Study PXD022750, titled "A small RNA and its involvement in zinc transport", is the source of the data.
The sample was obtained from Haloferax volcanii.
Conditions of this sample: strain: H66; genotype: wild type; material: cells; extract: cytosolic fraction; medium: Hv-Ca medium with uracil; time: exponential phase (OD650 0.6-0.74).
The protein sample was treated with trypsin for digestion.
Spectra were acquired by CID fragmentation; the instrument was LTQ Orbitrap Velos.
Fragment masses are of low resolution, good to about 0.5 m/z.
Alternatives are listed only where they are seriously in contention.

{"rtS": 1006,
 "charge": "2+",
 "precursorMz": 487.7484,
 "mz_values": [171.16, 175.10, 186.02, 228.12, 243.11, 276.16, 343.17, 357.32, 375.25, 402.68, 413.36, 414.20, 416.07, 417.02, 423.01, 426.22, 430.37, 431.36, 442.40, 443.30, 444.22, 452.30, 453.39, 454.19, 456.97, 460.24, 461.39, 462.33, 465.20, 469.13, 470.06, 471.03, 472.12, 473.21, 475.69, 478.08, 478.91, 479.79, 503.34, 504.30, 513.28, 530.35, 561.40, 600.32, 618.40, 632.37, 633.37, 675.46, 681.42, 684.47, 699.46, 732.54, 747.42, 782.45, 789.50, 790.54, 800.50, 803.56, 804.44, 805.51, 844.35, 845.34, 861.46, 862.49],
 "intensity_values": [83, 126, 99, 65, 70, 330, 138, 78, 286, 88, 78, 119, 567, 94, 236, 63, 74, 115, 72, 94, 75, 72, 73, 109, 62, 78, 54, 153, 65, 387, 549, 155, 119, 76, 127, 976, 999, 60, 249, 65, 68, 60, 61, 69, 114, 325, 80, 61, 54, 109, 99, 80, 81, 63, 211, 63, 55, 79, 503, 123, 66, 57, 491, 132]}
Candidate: IEQVDNTR - fairly confident
Formula: C39H67N13O16
Calculated mass: 973.4829 Da
Explained intensity: 34%
Backbone bonds with an ion: 5 of 7
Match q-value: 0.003
Measured neutral mass: 973.482 Da
Stretches of unproven order: Q3-V4, D5-N6
Annotated peaks:
| m/z | ion |
|---|---|
| 175.10 | y1+ |
| 243.11 | b2+ |
| 276.16 | y2+ |
| 343.17 | a3+ |
| 431.36 | y7++ |
| 452.30 | b4-H2O+ |
| 470.06 | b4+ |
| 471.03 | b4+ 13C |
| 478.91 | p-H2O++ |
| 681.42 | b6-H2O+ |
| 699.46 | b6+ |
| 732.54 | y6+ |
| 782.45 | b7-H2O+ |
| 800.50 | b7+ |
| 844.35 | y7-NH3+ |
| 861.46 | y7+ |
| 862.49 | y7+ 13C |